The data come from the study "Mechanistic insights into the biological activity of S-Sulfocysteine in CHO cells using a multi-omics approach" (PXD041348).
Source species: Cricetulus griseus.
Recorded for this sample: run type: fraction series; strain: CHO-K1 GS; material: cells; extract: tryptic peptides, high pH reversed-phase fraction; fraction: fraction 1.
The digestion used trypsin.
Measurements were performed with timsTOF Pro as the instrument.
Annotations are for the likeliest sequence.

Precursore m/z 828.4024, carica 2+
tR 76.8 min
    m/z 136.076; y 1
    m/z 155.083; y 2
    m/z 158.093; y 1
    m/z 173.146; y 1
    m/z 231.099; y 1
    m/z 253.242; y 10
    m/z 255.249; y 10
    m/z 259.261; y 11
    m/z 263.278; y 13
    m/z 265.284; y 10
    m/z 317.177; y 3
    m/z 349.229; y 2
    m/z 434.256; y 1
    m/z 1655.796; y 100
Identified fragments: b1 (434.256), y1-NH3 (158.093), prec (1655.796), Y immonium (136.076)
Proposed sequence: [+304.2071]-EGPEYWEGQTR
Reliability: about even
Neutral mass: 1654.790 Da